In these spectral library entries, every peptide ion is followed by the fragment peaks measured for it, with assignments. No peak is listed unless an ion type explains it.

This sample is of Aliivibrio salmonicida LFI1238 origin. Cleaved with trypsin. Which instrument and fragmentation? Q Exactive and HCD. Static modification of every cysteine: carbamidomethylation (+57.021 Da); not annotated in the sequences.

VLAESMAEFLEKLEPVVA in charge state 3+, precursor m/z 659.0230
171.113 119 y2-H2O
185.165 999 a2
189.123 822 y2
213.160 794 b2
270.108 99 internal-AES-H2O
284.196 354 b3
288.119 157 internal-AES
296.197 124 internal-PVV
314.170 113 internal-LAE
353.217 102 internal-LEK-H2O
371.228 166 internal-LEK
385.244 197 y4
413.240 225 b4
468.280 126 internal-KLEP
500.271 179 b5
831.388 119 b8
978.459 120 b9
1091.544 93 b10
1590.811 132 b14
Certainty: confident

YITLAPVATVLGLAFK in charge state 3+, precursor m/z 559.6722
120.081 352 imm F
129.102 223 y1-H2O
130.086 115 y1-NH3
136.076 833 imm Y
143.118 81 internal-VA-CO
147.113 240 y1
155.081 41 internal-AT-H2O
157.133 65 internal-LA-CO
169.097 69 internal-AP
169.133 288 internal-PV-CO
171.113 140 internal-VA
173.092 47 internal-AT
173.128 228 internal-TV-CO
185.129 60 internal-LA
185.165 181 internal-VL-CO
187.144 331 internal-IT-CO
197.128 248 internal-PV
201.123 127 internal-TV
213.159 59 internal-VL
215.139 366 internal-IT
242.150 209 internal-GLA
249.160 999 a2
268.165 210 y5^2
276.170 65 y2-H2O
277.154 269 b2
284.197 83 internal-LGL
286.176 158 internal-TLA
294.181 336 y2
355.234 50 internal-LGLA
360.191 148 b3-H2O
365.218 242 y3
369.213 57 internal-PVAT
378.202 107 b3
389.218 73 internal-GLAF
473.276 89 b4-H2O
478.303 84 y4
534.329 55 a5
535.324 572 y5
544.313 131 b5-H2O
549.339 92 y11-H2O^2
562.324 196 b5
648.407 551 y6
747.475 184 y7
848.522 139 y8
901.548 89 y9-H2O
919.562 183 y9
1000.619 44 y10-H2O
1097.669 62 y11-H2O
Certainty: confident

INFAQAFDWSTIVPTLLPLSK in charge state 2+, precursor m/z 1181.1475
181.097 40 internal-PT-H2O
183.149 75 internal-LP-CO
191.118 31 internal-FA-CO
199.108 40 internal-PT
200.103 90 internal-AQ
211.108 38 b2-NH3
211.144 75 internal-LP
216.134 63 y2-H2O
219.113 60 internal-FA
228.134 286 b2
234.125 47 internal-NF-CO
234.145 238 y2
262.118 115 internal-NF
271.140 53 internal-AQA
294.181 78 internal-PTL-H2O
298.176 85 internal-VPT
312.192 107 internal-PTL
333.156 110 internal-NFA
347.171 106 internal-FAQ
347.229 43 y3
375.202 192 b3
411.260 35 internal-TIVP
418.208 47 internal-FAQA
425.276 119 internal-PTLL
426.272 74 y4-H2O
429.213 39 b4-NH3
444.281 999 y4
446.239 80 b4
461.214 58 internal-NFAQ
462.195 38 internal-QAFD
539.355 28 y5-H2O
557.272 48 b5-NH3
557.366 153 y5
574.299 44 b5
628.307 33 b6-NH3
645.335 65 b6
670.450 47 y6
850.540 28 y8-H2O
868.550 542 y8
967.618 172 y9
1080.701 44 y10
1093.510 28 b9
1268.783 117 y12
1454.865 53 y13
1569.890 60 y14
1716.958 43 y15
1787.999 26 y16
1788.997 38 y16 iso1
Certainty: confident

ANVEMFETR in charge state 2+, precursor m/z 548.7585
84.045 43 imm E-H2O
87.056 46 imm N
102.055 71 imm E
104.053 24 imm M
112.087 20 imm R-NH3
120.081 144 imm F
158.092 108 a2
169.061 268 b2-NH3
175.119 130 y1
186.087 999 b2
186.124 110 internal-NV-CO
201.123 85 internal-VE-CO
214.119 36 internal-NV
229.118 86 internal-VE
257.161 39 a3
259.140 42 y2-NH3
268.129 58 b3-NH3
276.166 269 y2
285.156 104 b3
343.160 24 internal-NVE
397.171 41 b4-NH3
405.208 59 y3
552.278 173 y4
683.317 266 y5
794.348 39 y6-H2O
812.360 202 y6
911.429 65 y7
Certainty: confident

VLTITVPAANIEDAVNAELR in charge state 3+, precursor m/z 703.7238
169.097 297 internal-PA
173.128 111 internal-TV-CO
175.119 310 y1
183.113 110 internal-TV-H2O
185.165 539 a2
186.087 121 internal-AN
187.144 284 internal-LT-CO
197.128 162 internal-VP
200.139 112 internal-NI-CO
201.123 138 internal-TV
213.160 409 b2
215.139 327 internal-LT
228.134 89 internal-NI
240.134 232 internal-PAA
243.134 89 internal-IE
271.176 73 y2-NH3
288.203 366 y2
296.197 433 b3-H2O
298.176 309 internal-TVP
314.207 245 b3
316.187 97 internal-TIT
354.177 474 internal-PAAN
409.281 93 b4-H2O
411.259 100 internal-ITVP
417.245 120 y3
467.261 208 internal-PAANI
488.283 172 y4
510.328 194 b5-H2O
585.299 131 y5-NH3
596.301 89 internal-PAANIE
602.325 699 y5
609.396 254 b6-H2O
701.393 476 y6
741.881 147 y14^2
772.430 519 y7
887.457 801 y8
998.488 130 y9-H2O
1016.500 999 y9
1129.585 182 y10
1243.628 151 y11
1314.665 95 y12
1482.752 158 y14
1483.755 171 y14 iso1
Certainty: confident